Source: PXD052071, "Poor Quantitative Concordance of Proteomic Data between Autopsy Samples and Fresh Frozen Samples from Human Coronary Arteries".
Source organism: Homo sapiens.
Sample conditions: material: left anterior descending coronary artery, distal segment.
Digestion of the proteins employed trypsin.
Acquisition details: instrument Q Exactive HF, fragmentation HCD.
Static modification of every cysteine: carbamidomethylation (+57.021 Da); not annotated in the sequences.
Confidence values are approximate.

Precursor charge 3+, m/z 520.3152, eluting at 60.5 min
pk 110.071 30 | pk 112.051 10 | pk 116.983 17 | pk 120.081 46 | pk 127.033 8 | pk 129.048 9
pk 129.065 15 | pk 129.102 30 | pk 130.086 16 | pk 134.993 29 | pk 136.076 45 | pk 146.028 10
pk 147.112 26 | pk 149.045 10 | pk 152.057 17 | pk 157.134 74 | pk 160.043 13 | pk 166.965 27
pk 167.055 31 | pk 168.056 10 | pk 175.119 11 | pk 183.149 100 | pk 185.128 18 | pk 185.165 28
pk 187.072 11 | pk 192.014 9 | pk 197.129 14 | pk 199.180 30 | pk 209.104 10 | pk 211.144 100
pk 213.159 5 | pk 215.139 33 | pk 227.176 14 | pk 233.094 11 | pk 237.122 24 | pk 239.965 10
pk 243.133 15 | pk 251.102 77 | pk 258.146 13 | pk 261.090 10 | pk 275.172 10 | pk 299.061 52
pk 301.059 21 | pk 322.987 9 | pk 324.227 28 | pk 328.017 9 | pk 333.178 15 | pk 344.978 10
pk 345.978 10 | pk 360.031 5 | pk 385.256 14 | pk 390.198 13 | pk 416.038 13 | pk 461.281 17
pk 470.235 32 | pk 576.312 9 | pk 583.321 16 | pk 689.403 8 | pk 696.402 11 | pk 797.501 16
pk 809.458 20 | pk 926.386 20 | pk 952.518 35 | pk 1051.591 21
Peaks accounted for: 147.112 = y1, 333.178 = y3, 470.235 = y4, 583.321 = y5, 696.402 = y6, 952.518 = y9, 1051.591 = y10, 185.128 = b2, 129.102 = y1-H2O, 130.086 = y1-NH3, 157.134 = a2, 324.227 = int. LPL, 110.071 = H immonium
Peptide matches: {"ALPLIVGAQLIHADK": "99%"}
Mods: none
Molecular formula: C72H123N19O19
Calculated mass: 1557.9243 Da
Mass error: -0.3 ppm
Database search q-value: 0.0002
Neutral mass: 1557.924 Da
Order not fixed by the main ion series: A1-L2, P3-I5, G7-Q9, A13-D14